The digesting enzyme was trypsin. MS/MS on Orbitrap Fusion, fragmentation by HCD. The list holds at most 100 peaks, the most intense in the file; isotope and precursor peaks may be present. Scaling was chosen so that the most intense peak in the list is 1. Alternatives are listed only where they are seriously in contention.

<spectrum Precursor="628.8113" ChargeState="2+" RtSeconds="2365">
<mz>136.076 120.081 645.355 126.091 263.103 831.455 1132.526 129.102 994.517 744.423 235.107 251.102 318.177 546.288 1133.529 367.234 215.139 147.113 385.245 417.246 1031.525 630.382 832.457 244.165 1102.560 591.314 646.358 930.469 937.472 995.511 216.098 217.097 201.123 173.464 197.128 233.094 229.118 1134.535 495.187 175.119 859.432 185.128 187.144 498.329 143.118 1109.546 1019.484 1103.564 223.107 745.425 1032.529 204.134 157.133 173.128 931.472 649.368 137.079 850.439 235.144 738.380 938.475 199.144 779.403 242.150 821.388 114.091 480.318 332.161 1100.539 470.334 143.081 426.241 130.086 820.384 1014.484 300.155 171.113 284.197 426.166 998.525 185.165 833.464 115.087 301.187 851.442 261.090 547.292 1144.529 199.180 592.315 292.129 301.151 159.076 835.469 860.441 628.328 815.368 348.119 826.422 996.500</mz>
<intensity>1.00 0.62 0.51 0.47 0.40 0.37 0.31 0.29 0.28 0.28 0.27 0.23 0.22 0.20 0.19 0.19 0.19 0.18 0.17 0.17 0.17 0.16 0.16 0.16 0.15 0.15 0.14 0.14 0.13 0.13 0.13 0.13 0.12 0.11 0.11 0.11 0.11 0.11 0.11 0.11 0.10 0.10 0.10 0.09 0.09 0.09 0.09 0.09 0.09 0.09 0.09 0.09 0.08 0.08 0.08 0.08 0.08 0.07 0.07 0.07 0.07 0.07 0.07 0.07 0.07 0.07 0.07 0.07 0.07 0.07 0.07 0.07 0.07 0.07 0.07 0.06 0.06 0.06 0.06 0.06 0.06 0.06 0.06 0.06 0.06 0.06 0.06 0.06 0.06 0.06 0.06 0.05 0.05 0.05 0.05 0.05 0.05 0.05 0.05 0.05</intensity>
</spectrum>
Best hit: FDYSVVEVNGK
Probability: 0.99
PTMs: none | Molecular formula: C57H85N13O19 | Intensity explained: 49% | Cleavages seen: 10 of 10 | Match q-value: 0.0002 | Order taken from the database: none
Ions assigned: {"120.081": "F immonium", "129.102": "y1-H2O", "130.086": "y1-NH3", "136.076": "Y immonium", "137.079": "Y immonium+i", "147.113": "y1", "199.144": "int. VV", "201.123": "int. VE-CO", "204.134": "y2", "223.107": "int. YS-CO", "229.118": "int. VE", "233.094": "int. YS-H2O", "235.107": "a2", "251.102": "int. YS", "263.103": "b2", "301.151": "y3-NH3", "318.177": "y3", "417.246": "y4", "426.166": "b3", "495.187": "b4-H2O", "546.288": "y5", "547.292": "y5+i", "645.355": "y6", "646.358": "y6+i", "744.423": "y7", "745.425": "y7+i", "831.455": "y8", "832.457": "y8+i", "833.464": "y8+2i", "994.517": "y9", "1109.546": "y10"}